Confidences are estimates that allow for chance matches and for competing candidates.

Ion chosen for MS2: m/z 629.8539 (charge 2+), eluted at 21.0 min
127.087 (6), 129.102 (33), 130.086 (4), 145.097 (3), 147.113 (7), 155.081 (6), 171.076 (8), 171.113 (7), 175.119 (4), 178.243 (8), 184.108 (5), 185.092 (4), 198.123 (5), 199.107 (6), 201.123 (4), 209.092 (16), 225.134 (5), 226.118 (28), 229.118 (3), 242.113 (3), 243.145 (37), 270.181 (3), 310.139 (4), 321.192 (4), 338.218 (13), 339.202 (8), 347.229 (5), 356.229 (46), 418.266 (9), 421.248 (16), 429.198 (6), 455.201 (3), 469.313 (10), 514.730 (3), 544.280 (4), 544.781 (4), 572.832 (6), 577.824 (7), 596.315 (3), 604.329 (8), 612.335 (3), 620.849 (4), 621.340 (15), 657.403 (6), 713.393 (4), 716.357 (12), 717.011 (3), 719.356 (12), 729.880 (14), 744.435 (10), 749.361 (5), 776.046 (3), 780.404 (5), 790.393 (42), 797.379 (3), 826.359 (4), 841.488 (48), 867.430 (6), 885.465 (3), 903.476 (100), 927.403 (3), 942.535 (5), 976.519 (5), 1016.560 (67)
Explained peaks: y1 +K at 147.11, y3 +TV at 347.23, y4 +A at 418.27, y6 +AD at 604.33, y7 +D at 719.36, y8 +A at 790.39, y9 +I at 903.48, y10 +I at 1016.56, y11++ +K at 572.83, b2 +NK at 243.15, b3 +I at 356.23, b4 +I at 469.31, y1-H2O at 129.10, y1-NH3 at 130.09, y9-H2O at 885.47, b2-H2O at 225.13, b2-NH3 at 226.12, b3-H2O at 338.22, b3-NH3 at 339.20, parent-H2O++ at 620.85, parent-NH3++ at 621.34, internal TV at 201.12
Best hit: NKIIADADATVK
Probability correct: 0.99
Alternative assignments: none in contention
Mods: none
Elemental formula: C54H95N15O19
Precursor mass error: +0.3 ppm
Backbone bonds with an ion: 9 of 11
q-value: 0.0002
Protein: Laminin subunit alpha-2 (LAMA2, P24043)
Location: 2089-2100
Precursor neutral mass: 1257.693 Da
Residues the ladder does not order: A7-D8, T10-V11

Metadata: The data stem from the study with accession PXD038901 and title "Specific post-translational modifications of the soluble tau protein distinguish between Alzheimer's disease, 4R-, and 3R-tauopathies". Sample species: Homo sapiens. The sample: material: post mortem brain cortex. Digested with trypsin. The measurements used Orbitrap Fusion Lumos as the mass spectrometer and HCD for fragmentation.